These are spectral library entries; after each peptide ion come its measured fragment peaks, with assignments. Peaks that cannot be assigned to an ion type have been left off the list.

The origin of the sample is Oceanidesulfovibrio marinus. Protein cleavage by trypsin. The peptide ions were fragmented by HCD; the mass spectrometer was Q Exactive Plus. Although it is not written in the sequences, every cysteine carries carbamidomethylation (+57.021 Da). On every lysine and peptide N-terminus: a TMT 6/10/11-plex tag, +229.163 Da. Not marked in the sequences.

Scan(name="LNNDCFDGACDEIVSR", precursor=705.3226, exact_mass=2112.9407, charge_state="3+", MZ=np.array([120.081, 133.043, 175.119, 230.170, 262.150, 263.102, 276.064, 320.123, 343.253, 361.219, 405.105, 457.297, 474.302, 571.339, 603.346, 686.366, 718.372, 818.402, 846.397, 878.402, 949.438, 993.466, 1006.461, 1108.491, 1121.489, 1236.549]), rel=np.array([9999, 3935, 1731, 4453, 3323, 1187, 1235, 1052, 1353, 2939, 991, 1445, 1953, 1966, 2704, 4670, 3116, 855, 4530, 4754, 934, 865, 3095, 1000, 2137, 836]), ann=["imm(F)", "imm(C(cam))", "y1", "whole tag", "y2", "int(FD)", "int(DC)", "int(FDG)", "b1", "y3", "int(CDE)", "b2", "y4", "b3", "y5", "b4", "y6", "a5", "b5", "y7", "y8", "b6", "y9", "b7", "y10", "b9"])
Confidence in the match: confident

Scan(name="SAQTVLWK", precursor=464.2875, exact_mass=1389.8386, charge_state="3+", MZ=np.array([159.092, 230.170, 273.167, 376.275, 388.239, 516.298, 562.354, 589.351, 599.334, 617.345, 675.438, 688.416, 698.402, 716.413, 829.497]), rel=np.array([3862, 2862, 2575, 9379, 1444, 4302, 9999, 777, 4482, 7823, 6119, 896, 889, 3975, 989]), ann=["imm(W)", "whole tag", "y2-NH3²⁺", "y1", "b2", "b3", "y2", "a4", "b4-H2O", "b4", "y3", "a5", "b5-H2O", "b5", "b6"])
Confidence in the match: confident

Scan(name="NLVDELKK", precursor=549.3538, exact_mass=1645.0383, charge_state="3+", MZ=np.array([230.170, 344.212, 376.275, 423.812, 457.296, 488.334, 543.676, 671.392]), rel=np.array([9999, 1719, 8285, 2314, 1096, 5069, 1077, 2746]), ann=["whole tag", "b1", "y1", "y3²⁺", "b2", "y4²⁺", "prec-NH3³⁺", "b4"])
Confidence in the match: confident